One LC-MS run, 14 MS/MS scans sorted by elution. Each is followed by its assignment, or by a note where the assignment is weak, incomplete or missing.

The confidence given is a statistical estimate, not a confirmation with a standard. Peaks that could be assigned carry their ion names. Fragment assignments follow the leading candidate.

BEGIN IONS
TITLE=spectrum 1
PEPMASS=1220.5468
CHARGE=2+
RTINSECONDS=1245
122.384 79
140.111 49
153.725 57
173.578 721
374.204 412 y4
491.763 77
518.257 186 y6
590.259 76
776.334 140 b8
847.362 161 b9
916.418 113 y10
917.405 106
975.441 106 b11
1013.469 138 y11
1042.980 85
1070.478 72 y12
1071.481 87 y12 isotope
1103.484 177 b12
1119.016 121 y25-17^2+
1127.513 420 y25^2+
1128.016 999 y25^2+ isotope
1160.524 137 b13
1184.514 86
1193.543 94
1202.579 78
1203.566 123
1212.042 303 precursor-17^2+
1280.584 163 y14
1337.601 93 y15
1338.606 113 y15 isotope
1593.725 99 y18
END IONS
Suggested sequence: GEP[Oxidation]GPQGHAGAQGPP[Oxidation]GPP[Oxidation]GNNGSP[Oxidation]GGK
Match confidence: 35%

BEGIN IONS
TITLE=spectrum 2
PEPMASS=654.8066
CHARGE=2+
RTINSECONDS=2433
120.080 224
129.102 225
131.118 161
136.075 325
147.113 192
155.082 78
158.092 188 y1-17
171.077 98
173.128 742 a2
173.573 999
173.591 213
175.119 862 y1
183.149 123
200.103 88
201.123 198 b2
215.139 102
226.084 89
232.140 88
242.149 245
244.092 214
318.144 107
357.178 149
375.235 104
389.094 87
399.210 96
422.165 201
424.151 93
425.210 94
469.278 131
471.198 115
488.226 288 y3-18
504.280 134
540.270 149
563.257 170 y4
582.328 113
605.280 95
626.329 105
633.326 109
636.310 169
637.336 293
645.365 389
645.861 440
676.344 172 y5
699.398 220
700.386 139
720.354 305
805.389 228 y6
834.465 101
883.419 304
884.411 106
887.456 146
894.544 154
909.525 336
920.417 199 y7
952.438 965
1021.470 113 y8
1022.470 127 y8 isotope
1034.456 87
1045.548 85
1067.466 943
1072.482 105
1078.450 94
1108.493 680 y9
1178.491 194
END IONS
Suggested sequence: SLSTDELGW[Oxidation]ER
Match confidence: 70%

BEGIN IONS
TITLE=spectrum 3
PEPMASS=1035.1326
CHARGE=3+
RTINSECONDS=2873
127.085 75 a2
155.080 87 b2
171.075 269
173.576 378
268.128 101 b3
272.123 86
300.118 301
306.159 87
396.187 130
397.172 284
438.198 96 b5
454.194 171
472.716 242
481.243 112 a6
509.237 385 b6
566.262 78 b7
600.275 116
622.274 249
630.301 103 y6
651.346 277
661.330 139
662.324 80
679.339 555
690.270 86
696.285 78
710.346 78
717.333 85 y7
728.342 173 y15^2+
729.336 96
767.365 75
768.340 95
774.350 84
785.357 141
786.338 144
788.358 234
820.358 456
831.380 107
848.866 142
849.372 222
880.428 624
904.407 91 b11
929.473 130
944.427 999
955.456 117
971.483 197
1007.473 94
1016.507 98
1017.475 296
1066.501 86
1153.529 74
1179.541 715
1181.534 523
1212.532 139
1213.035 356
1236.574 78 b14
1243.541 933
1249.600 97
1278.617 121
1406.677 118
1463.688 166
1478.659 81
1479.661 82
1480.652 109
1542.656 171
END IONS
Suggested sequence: GPP[Oxidation]GP[Oxidation]AGAPGP[Oxidation]QGFQGNP[Oxidation]GEP[Oxidation]GEPGVSGP[Oxidation]MGPR
Match confidence: 15%
Other contenders: GP[Oxidation]PGP[Oxidation]AGAP[Oxidation]GPQGFQGNP[Oxidation]GEP[Oxidation]GEPGVSGP[Oxidation]MGPR (5%); GP[Oxidation]P[Oxidation]GPAGAPGP[Oxidation]QGFQGNP[Oxidation]GEP[Oxidation]GEPGVSGP[Oxidation]MGPR (5%)
Localization is not certain.

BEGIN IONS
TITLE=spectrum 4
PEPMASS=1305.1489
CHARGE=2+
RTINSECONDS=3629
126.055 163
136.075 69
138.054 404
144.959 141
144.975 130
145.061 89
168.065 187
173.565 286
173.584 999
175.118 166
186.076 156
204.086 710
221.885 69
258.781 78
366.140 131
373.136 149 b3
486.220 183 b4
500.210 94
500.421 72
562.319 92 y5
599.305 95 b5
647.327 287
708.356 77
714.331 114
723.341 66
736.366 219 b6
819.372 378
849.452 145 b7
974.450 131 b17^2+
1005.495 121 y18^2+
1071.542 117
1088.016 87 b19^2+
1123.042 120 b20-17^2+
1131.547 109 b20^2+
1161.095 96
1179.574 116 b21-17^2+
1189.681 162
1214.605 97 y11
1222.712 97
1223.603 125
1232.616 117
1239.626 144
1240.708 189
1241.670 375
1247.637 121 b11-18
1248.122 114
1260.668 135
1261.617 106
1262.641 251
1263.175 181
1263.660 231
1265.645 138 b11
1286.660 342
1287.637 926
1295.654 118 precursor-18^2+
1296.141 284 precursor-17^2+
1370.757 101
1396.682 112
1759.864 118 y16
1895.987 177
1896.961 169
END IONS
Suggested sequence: DEQLLHLSSELESSHNQVQSISK with an M+1 precursor
Match confidence: 99%
Formula: C109H178N32O42
Protein's organism: Mus musculus

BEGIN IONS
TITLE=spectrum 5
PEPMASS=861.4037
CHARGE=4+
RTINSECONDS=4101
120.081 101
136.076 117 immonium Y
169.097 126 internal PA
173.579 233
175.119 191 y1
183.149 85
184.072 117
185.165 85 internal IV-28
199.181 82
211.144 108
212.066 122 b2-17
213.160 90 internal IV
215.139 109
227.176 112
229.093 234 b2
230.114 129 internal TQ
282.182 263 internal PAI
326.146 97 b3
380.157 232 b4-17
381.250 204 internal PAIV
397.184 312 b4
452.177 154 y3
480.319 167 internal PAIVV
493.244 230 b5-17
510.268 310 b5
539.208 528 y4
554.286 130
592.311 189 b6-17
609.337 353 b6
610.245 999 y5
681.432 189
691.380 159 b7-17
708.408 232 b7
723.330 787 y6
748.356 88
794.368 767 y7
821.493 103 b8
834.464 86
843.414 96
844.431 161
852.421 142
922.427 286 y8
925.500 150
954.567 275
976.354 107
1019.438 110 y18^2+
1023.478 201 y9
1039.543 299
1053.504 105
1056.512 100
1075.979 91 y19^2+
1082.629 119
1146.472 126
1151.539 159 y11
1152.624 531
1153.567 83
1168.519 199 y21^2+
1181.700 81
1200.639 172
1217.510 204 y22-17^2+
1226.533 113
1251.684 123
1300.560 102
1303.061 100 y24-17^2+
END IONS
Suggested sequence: NNPAIVVIGNN[Deamidated]GQINYDHQNDGATQALASC[Methylthio]QR
Match confidence: 65%
Other contenders: NNPAIVVIGN[Deamidated]NGQINYDHQNDGATQALASC[Methylthio]QR (10%); NNPAIVVIGNNGQINYDHQNDGATQALASC[Methylthio]QR with an M+1 precursor (10%)
The extra dalton could be deamidation or an isotope peak.
Protein's organism: Mus musculus

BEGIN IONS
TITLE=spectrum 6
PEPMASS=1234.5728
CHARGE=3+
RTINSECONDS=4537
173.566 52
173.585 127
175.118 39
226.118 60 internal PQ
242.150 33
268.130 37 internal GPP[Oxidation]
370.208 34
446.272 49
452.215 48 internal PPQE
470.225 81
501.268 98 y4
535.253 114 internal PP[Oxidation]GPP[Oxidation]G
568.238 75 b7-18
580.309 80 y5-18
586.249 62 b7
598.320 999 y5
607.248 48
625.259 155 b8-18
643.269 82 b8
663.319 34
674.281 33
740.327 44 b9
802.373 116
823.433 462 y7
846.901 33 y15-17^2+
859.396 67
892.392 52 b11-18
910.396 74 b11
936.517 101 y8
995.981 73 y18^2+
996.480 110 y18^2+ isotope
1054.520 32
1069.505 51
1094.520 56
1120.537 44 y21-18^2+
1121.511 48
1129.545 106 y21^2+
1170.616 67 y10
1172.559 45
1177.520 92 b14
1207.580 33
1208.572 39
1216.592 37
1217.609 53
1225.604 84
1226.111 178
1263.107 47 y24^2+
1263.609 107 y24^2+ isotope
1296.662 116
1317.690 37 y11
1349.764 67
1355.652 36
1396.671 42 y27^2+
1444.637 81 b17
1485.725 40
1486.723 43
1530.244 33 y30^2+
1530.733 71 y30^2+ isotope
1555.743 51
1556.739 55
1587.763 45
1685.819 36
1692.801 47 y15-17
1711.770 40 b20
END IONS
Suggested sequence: TGDSGPAGPP[Oxidation]GPP[Oxidation]GPP[Oxidation]GP[Oxidation]PGPPSGGYDFSFLPQPPQEK
Match confidence: 20%
Other contenders: TGDSGPAGPP[Oxidation]GPP[Oxidation]GP[Oxidation]PGPP[Oxidation]GPPSGGYDFSFLPQPPQEK (20%)
Localization is not certain.

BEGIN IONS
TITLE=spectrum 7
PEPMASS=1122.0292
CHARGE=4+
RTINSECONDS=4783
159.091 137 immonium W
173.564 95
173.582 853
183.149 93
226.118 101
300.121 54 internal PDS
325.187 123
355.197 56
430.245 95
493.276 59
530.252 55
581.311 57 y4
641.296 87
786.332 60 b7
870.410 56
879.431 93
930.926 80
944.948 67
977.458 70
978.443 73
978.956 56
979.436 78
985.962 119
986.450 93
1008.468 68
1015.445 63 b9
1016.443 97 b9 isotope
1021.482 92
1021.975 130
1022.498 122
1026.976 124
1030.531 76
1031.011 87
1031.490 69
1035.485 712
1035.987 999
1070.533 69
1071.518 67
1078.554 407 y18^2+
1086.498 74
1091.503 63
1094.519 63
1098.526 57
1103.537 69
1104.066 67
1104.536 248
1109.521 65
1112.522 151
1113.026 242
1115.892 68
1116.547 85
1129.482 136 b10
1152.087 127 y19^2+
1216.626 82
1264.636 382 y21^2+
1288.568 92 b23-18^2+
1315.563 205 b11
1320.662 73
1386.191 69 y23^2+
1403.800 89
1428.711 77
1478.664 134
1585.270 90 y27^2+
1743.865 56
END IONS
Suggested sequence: HSGLC[Methylthio]LETQNWPDSVN[Deamidated]QPQFPPALLRPGEEYNHTTWFK with an M+1 precursor
Match confidence: 45%
Other contenders: HSGLC[Methylthio]LETQNWPDSVNQ[Deamidated]PQFPPALLRPGEEYNHTTWFK with an M+1 precursor (10%)

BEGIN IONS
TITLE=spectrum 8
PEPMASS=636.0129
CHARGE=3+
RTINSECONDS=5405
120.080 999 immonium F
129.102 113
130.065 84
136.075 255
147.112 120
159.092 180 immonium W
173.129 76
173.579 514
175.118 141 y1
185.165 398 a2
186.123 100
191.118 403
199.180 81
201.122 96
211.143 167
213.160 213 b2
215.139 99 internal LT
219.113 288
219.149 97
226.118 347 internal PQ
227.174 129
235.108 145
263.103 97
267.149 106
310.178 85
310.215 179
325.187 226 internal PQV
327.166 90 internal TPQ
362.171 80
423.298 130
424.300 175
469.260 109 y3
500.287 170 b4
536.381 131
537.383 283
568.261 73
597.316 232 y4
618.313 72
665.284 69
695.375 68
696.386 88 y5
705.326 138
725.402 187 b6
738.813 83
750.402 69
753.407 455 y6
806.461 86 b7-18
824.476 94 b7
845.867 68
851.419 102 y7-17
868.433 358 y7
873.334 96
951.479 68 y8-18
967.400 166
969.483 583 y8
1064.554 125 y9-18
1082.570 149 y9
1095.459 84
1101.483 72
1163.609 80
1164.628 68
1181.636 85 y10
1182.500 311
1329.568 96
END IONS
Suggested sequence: VLWTPQVLTN[Deamidated]GVQFFR
Match confidence: 99%
Formula: C91H136N22O23
Precursor mass error: +1.0 ppm
Protein's organism: Mus musculus

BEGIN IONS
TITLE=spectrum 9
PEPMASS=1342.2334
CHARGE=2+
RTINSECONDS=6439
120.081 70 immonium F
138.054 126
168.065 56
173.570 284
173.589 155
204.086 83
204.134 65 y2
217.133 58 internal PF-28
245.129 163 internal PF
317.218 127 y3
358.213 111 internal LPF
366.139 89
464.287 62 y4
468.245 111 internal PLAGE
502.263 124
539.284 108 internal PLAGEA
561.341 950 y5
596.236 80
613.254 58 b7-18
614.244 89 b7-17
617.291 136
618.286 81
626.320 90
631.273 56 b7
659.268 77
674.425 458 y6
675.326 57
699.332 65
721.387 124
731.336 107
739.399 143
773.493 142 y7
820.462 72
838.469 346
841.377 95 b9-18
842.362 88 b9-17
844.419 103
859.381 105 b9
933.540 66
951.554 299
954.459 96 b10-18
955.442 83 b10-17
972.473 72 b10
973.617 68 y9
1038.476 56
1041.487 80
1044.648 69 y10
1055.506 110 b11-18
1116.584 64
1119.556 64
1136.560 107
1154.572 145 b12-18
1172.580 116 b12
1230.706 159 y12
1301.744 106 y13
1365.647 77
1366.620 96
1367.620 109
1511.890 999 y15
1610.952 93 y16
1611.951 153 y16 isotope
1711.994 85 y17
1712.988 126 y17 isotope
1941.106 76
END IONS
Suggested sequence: LSSN[Deamidated]GNGIDLTVPLAGEASLVLPFIGK
Match confidence: 65%
Other contenders: LSSNGN[Deamidated]GIDLTVPLAGEASLVLPFIGK (25%)
Localization is not certain.
Protein's organism: Mus musculus

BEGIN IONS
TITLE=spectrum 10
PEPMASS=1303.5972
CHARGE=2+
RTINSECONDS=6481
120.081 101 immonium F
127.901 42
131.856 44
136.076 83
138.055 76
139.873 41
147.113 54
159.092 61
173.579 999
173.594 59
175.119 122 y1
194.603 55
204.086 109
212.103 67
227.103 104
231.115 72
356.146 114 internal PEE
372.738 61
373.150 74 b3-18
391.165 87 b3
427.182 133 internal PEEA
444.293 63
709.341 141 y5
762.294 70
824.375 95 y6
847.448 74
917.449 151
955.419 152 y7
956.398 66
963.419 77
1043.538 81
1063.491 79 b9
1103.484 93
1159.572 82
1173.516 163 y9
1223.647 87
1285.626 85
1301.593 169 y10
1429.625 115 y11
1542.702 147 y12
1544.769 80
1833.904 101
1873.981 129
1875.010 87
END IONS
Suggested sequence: EFNFPEEAVLQQAFMDFQMQR with an M+1 precursor
Match confidence: 90%
Formula: C117H169N29O35S2
Protein's organism: Mus musculus

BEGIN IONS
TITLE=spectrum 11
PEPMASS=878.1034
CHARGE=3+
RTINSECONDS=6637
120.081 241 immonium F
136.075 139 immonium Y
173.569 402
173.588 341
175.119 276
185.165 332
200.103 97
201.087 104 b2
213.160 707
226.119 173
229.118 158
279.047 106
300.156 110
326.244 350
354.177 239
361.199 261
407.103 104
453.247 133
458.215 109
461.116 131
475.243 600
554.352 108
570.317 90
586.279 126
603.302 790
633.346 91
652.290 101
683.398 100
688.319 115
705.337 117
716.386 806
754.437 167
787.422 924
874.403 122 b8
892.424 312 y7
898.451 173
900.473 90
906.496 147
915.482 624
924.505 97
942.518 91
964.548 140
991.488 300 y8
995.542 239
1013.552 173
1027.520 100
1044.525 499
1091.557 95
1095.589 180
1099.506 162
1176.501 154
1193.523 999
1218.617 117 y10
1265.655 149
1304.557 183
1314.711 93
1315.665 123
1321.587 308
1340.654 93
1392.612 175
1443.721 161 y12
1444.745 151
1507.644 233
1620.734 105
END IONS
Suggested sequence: EALAQC[Methylthio]VLAEIPQQVVGYFNTYK with an M+2 precursor
Match confidence: 45%

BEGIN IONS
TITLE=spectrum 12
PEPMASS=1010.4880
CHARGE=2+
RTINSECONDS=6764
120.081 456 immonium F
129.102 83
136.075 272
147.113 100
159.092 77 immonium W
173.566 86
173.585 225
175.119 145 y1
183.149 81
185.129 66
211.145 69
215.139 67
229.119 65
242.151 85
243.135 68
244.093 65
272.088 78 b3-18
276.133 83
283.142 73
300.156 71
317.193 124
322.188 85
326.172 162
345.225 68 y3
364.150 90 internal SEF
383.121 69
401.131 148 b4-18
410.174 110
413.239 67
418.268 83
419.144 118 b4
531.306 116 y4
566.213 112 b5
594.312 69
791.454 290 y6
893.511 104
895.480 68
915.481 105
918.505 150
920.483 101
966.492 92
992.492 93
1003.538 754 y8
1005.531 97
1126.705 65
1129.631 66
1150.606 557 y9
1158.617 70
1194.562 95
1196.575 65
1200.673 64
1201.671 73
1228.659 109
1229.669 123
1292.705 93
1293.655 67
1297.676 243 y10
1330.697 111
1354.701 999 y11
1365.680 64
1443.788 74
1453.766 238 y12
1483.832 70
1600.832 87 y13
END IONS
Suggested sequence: DSSEFVGFFPDFIWAVR with an M+1 precursor
Match confidence: 99%
Formula: C98H131N21O26
Protein's organism: Mus musculus

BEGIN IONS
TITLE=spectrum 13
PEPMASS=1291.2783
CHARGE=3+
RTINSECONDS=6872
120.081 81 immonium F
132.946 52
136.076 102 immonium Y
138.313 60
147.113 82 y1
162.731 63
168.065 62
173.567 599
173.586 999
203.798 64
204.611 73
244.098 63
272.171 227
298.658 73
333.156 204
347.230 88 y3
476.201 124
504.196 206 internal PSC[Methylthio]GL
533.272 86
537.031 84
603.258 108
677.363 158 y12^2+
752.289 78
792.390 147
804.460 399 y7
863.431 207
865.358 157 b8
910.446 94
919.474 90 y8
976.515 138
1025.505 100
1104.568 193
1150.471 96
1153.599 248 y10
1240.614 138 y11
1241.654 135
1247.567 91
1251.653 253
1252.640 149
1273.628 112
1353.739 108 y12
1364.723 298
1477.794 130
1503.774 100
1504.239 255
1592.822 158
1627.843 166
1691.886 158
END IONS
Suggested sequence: VFDPSC[Methylthio]GLPYYWNVETDLVSWLSPHDPNFVVTK with an M+1 precursor
Match confidence: 75%
Other contenders: VFDPSC[Methylthio]GLPYYWN[Deamidated]VETDLVSWLSPHDPNFVVTK (15%)
The extra dalton could be deamidation or an isotope peak.
Protein's organism: Mus musculus

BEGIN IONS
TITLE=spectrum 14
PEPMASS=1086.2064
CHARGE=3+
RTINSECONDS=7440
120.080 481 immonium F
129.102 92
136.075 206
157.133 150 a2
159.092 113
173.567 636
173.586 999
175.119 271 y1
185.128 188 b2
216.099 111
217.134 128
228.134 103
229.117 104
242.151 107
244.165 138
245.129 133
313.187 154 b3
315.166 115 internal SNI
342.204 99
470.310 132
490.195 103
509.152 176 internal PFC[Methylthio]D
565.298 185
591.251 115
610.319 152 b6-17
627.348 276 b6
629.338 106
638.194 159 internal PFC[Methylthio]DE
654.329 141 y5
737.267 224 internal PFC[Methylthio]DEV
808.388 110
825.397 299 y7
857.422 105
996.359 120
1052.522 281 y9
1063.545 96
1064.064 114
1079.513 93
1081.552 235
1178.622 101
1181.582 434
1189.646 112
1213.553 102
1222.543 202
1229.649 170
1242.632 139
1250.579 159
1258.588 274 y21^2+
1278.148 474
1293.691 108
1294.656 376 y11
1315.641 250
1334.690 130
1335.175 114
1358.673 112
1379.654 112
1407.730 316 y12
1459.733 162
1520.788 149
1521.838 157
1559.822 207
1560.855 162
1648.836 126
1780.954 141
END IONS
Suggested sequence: ALQSNILPFC[Methylthio]DEVMQLLLENLGNENVHR with an M+1 precursor
Match confidence: 90%
Formula: C140H227N39O44S3
Protein's organism: Mus musculus

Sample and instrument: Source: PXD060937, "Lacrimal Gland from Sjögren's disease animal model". The analysed material came from Mus musculus. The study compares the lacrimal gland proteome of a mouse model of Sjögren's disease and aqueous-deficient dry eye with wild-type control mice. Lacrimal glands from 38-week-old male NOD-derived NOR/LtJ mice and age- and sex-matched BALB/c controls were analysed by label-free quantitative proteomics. Sample details: material: lacrimal gland; strain: NOR/LtJ (NOD-derived); health: Sjögren's disease model (dry eye); time: 38 weeks of age; extract: urea lysate, S-Trap tryptic digest. Digestion of the proteins employed trypsin. Which instrument and fragmentation? Orbitrap Fusion ETD and HCD.